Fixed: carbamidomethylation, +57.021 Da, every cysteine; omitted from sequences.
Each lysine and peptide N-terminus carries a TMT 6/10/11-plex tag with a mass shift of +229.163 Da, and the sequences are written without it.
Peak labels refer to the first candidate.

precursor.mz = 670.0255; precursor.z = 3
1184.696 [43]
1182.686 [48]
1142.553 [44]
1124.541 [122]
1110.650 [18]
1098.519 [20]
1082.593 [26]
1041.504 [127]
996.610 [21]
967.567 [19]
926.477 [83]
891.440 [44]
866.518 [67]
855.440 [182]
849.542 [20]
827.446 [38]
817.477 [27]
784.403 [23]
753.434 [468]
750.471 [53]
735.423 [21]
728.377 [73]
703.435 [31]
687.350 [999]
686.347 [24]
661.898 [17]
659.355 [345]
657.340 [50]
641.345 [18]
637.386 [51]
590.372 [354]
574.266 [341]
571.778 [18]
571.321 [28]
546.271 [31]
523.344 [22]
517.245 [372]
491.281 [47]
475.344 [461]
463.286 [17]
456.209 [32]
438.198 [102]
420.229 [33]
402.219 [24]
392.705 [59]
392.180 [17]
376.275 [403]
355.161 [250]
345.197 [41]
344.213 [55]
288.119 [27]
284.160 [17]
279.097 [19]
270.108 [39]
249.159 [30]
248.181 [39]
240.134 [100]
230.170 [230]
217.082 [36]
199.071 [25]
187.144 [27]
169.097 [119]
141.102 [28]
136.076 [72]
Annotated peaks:
ion	m/z
y1 +K	376.275
y2 +V	475.344
y3 +D	590.372
y4 +Y	753.434
y5 +L	866.518
y6 +T	967.567
y7 +D	1082.593
b1 +D	345.197
b2 +G	402.219
b3 +N(+0.98)	517.245
b4 +G	574.266
b5 +I	687.350
b6 +P	784.403
b7 +A	855.440
b8 +A	926.477
b9 +D	1041.504
b10 +T	1142.553
y4-H2O	735.423
b10-H2O	1124.541
a4	546.271
a5	659.355
a7	827.446
int(PA-CO)	141.102
int(PA)	169.097
int(DT-H2O)	199.071
int(DT)	217.082
int(PAA)	240.134
int(ADT-H2O)	270.108
int(YD)	279.097
int(ADT)	288.119
int(PAAD)	355.161
int(LYD)	392.180
int(PAADT)	456.209
immonium Y	136.076
intact tag	230.170
Best hit: DGN(+0.98)GIPAADTLYDVK
Assignment confidence: almost certain
Modified residues: deamidation on N3 | Calculated monoisotopic mass: 2007.0566 Da | Precursor mass error: -1.0 ppm | Matched intensity: 84% | Source protein: Sucrase-isomaltase, intestinal (Sis, F8VQM5) | Taxon: Mus musculus | Precursor neutral mass: 2007.055 Da | Residues whose order the peaks leave open: none

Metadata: Taxonomy: Mus musculus. Sample details: material: jejunal tissue. Proteolytic enzyme: trypsin. Peptides were fragmented with HCD and the spectra were recorded on Orbitrap Fusion Lumos.